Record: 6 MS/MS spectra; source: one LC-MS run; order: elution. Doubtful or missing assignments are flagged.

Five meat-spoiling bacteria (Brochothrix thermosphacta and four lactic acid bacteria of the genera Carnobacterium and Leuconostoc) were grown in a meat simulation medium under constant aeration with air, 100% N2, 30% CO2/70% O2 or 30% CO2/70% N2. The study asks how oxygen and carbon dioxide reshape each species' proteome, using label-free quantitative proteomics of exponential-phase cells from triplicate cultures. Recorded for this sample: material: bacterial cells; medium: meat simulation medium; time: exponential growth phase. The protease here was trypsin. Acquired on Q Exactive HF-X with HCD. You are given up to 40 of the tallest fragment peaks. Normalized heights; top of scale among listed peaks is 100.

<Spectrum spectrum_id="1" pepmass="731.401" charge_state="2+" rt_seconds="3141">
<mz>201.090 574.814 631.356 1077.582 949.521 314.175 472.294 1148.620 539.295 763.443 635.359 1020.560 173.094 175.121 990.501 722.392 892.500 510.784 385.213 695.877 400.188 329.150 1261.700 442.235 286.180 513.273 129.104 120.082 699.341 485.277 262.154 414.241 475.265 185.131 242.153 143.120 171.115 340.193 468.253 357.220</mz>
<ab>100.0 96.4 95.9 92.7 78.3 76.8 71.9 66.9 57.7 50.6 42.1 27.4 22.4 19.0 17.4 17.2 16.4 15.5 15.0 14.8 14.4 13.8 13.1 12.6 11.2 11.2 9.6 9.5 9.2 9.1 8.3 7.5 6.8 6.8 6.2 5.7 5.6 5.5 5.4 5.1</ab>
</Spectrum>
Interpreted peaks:
175.121 y1 +R
262.154 y2 +S
472.294 y4 +PL
635.359 y5 +Y
892.500 y7 +EK
949.521 y8 +G
475.265 y8^2
1020.560 y9 +A
510.784 y9^2
1077.582 y10 +G
539.295 y10^2
1148.620 y11 +A
574.814 y11^2
1261.700 y12 +I
631.356 y12^2
695.877 y13^2 +E
201.090 b2 +AE
314.175 b3 +I
385.213 b4 +A
442.235 b5 +G
513.273 b6 +A
699.341 b8 +GE
990.501 b10 +KY
173.094 a2
286.180 a3
357.220 a4
414.241 a5
485.277 a6
722.392 precursor-H2O^2
185.131 int. IA
242.153 int. IAG
Suggested sequence: AEIAGAGEKYPLSR
How sure: 0.99
Competing matches: none close
Monoisotopic mass: 1460.7623 Da | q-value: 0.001 | Neutral mass: 1460.787 Da | Residues whose order the peaks leave open: P11-L12

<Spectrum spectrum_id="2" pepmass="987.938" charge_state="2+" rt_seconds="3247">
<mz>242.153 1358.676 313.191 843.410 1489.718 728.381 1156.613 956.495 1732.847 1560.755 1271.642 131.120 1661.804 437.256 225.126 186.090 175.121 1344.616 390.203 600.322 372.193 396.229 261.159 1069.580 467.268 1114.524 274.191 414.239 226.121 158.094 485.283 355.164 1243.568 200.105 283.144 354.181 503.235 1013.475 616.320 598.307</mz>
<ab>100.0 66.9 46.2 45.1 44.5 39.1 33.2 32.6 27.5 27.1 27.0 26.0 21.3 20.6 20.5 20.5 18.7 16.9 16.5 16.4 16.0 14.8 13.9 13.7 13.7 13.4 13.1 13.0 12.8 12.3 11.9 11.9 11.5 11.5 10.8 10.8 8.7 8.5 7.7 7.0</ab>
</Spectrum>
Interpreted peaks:
261.159 y3 +GGK
390.203 y4 +E
1013.475 y9
1114.524 y10 +T
1243.568 y11 +E
1344.616 y12 +T
186.090 b2 +NA
372.193 y4-H2O
158.094 a2
Suggested sequence: NASN(+0.98)GWTETFEM(+15.99)TVEGGK
How sure: 0.85
Competing matches: something unlisted (prob. 0.15)
Monoisotopic mass: 1973.8313 Da | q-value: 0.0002 | Neutral mass: 1973.861 Da | Residues whose order the peaks leave open: N1-A2, S3-W6, F10-V14, G16-K18

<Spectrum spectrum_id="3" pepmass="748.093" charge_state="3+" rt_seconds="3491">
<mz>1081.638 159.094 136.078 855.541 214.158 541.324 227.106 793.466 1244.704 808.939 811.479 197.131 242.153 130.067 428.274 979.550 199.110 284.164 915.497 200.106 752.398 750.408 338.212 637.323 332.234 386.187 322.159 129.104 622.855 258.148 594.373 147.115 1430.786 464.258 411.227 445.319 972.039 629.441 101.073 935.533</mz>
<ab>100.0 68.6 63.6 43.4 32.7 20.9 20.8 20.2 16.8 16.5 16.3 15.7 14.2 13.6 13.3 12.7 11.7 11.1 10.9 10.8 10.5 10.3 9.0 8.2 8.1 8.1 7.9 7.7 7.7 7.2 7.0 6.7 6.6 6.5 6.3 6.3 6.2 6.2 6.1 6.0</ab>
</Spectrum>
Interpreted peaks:
147.115 y1 +K
332.234 y3 +GK
445.319 y4 +I
629.441 y6 +AL
855.541 y8 +PE
428.274 y8^2
1081.638 y10 +PE
541.324 y10^2
1244.704 y11 +Y
622.855 y11^2
1430.786 y12 +W
242.153 b2 +QI
811.479 b8
129.104 y1-H2O
338.212 b3-NH3
594.373 b6-H2O
793.466 b8-H2O
979.550 b9-H2O
101.073 a1
214.158 a2
199.110 int. PE-CO
200.106 int. AQ
227.106 int. PE
258.148 int. LSG
386.187 int. AQW
411.227 int. PEAL
637.323 int. PEPEAL
136.078 imm. Y
159.094 imm. W
Suggested sequence: QILSGIAQWYPEPEALIGKK at M+1
How sure: 0.90
Competing matches: none close
Monoisotopic mass: 2240.2205 Da | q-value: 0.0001 | Neutral mass: 2241.257 Da (M+1 peak) | Residues whose order the peaks leave open: Q1-I2, L3-Q8, P11-E12, P13-E14, A15-L16, G18-K19

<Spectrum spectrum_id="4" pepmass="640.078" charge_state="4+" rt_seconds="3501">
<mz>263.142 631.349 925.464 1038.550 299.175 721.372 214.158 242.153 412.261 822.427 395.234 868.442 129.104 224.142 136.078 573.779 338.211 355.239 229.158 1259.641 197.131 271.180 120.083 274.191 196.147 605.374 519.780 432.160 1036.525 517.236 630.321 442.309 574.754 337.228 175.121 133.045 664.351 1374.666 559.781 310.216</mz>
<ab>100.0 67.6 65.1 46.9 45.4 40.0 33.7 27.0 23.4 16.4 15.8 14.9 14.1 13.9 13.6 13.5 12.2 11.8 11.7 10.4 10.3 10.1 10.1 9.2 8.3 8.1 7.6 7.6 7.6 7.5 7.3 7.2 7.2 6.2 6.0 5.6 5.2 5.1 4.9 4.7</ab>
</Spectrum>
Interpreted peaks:
263.142 y2 +PF
868.442 y16^2
442.309 b4
605.374 b5 +Y
822.427 b7 +C(+57.02)G
1036.525 b9 +VD
432.160 int. C(+57.02)GVD
120.083 imm. F
133.045 imm. C(cam)
136.078 imm. Y
Suggested sequence: KISLYC(+57.02)GVDPTGDSMHIGHLIPF
How sure: 0.60
Competing matches: something unlisted (prob. 0.40)
Neutral mass: 2556.283 Da

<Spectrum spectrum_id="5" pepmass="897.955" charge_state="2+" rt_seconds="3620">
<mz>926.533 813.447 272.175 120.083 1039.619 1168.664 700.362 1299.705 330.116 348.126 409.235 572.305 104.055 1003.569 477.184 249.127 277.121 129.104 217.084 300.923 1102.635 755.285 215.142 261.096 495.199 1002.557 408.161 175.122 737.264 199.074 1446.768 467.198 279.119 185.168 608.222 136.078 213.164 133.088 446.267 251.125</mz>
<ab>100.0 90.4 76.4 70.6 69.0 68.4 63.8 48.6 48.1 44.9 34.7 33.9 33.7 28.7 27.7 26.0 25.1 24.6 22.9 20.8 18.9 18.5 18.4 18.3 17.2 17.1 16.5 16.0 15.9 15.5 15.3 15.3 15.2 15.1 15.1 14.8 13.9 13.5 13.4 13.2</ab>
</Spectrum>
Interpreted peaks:
175.122 y1 +R
272.175 y2 +P
409.235 y3 +H
572.305 y4 +Y
700.362 y5 +Q
813.447 y6 +I
926.533 y7 +I
1039.619 y8 +I
1168.664 y9 +E
1299.705 y10 +M
1446.768 y11 +F
217.084 b2 +ES
348.126 b3 +M
495.199 b4 +F
755.285 b6 +ME
199.074 b2-H2O
330.116 b3-H2O
477.184 b4-H2O
467.198 a4
251.125 int. MF-CO
261.096 int. ME
279.119 int. MF
408.161 int. FME
104.055 imm. M
120.083 imm. F
136.078 imm. Y
Suggested sequence: ESMFMEIIIQYHPR at M+1
How sure: 0.99
Competing matches: none close
Monoisotopic mass: 1792.8640 Da | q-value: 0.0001 | Neutral mass: 1793.895 Da (M+1 peak) | Residues whose order the peaks leave open: E1-S2

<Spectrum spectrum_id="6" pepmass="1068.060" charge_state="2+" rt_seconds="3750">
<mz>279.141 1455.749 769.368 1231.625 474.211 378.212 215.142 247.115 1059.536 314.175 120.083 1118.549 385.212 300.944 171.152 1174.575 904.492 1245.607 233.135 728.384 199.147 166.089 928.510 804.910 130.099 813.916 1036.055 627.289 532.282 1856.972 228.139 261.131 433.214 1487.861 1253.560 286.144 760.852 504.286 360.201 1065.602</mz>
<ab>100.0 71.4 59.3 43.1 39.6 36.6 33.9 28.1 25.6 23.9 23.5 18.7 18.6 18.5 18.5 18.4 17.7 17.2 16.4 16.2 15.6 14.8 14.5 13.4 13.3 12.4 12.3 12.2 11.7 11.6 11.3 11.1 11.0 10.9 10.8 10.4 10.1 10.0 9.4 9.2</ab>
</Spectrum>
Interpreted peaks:
279.141 y2 +M(+15.99)L
378.212 y3 +V
904.492 y8
199.147 b2 +VV
314.175 b3 +D
385.212 b4 +A
532.282 b5 +F
1118.549 b10
1231.625 b11 +L
1856.972 b17
215.142 y2-CH4SO
261.131 y2-H2O
360.201 y3-H2O
813.916 b15-H2O^2
171.152 a2
504.286 a5
1036.055 precursor-CH4SO^2
1059.536 precursor-NH3^2
247.115 int. VM(+15.99)
286.144 int. VDA
433.214 int. VDAF
120.083 imm. F
Suggested sequence: VVDAFSTNFHLPQSTLVM(+15.99)L
How sure: 0.90
Competing matches: none close
Monoisotopic mass: 2134.0769 Da | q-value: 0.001 | Neutral mass: 2134.105 Da | Residues whose order the peaks leave open: S6-H10, P12-L16, M18-L19